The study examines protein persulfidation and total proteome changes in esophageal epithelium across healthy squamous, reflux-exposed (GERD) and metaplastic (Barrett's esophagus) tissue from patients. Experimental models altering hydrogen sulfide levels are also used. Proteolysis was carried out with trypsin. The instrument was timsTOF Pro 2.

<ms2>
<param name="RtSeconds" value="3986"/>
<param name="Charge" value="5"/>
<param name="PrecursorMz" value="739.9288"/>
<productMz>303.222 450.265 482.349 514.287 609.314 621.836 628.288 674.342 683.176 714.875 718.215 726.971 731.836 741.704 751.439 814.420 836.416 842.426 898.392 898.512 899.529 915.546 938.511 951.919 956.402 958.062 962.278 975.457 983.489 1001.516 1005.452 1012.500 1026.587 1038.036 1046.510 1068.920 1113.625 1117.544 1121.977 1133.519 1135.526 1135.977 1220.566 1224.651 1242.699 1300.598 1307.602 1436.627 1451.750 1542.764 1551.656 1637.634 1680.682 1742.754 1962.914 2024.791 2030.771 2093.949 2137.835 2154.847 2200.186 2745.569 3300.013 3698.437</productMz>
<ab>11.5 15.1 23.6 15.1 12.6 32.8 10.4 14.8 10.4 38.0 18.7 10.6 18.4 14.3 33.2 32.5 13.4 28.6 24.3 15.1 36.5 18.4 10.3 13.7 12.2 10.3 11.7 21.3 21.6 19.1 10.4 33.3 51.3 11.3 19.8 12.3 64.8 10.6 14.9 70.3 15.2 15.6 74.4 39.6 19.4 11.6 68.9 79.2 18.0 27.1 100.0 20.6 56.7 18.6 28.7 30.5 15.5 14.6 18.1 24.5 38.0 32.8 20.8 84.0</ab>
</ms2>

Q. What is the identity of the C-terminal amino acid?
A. R, that is, arginine.

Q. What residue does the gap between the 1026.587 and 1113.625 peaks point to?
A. A residue mass of 87.032, that of serine (S), matches the observed gap of 87.038.

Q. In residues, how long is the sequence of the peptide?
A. 32 residues in total.

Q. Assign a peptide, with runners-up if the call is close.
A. VLLRPGDFQSQWDEDDNEDESSSASDVM[Oxidation]SHKR
Estimated confidence: 0.99
Competing matches: n/a

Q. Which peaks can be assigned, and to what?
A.
674.342  y5
975.457  y8
1046.510  y9
1133.519  y10
1220.566  y11
1307.602  y12
1436.627  y13
1551.656  y14
1680.682  y15
2024.791  y18
482.349  b4
751.439  b7
898.512  b8
1026.587  b9
1113.625  b10
1542.764  b13
836.416  b14^2
1068.920  y19-NH3^2
1224.651  b11-NH3
1121.977  b19-NH3^2

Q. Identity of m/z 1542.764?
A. Peak at m/z 1542.764, assigned b13: the first 13 residues (VLLRPGDFQSQWD), charge 1+.

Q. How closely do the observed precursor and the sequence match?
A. A theoretical m/z of 739.9288 puts the error at 0.0 ppm.

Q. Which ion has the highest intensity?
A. The peak at m/z 1551.656 is the ion y14, which here means the last 14 residues (DESSSASDVMSHKR), charge 1+.